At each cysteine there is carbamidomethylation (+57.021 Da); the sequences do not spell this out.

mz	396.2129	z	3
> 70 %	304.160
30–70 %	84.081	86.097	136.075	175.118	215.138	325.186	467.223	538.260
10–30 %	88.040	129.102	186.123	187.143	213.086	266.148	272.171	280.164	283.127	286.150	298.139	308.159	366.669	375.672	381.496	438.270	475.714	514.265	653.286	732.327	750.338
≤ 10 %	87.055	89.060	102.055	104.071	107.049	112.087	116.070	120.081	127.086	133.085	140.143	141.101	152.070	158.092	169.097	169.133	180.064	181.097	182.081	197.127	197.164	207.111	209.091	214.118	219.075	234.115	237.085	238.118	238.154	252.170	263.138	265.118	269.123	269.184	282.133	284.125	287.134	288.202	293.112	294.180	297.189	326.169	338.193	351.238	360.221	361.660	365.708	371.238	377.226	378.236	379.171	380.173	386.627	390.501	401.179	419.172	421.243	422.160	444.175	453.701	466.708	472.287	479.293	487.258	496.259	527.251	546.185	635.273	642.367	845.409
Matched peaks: none
Candidates: unidentified
Precursor neutral mass: 1185.617 Da

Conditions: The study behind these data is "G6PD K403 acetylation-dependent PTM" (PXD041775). The sample was prepared from Homo sapiens. Sample conditions: strain: HEK293T; material: immunoprecipitated Flag-tagged G6PD (gel band); extract: anti-Flag immunoprecipitation, in-gel tryptic digest. Proteins were digested with trypsin. The spectra come from Q Exactive, and fragmentation was by HCD.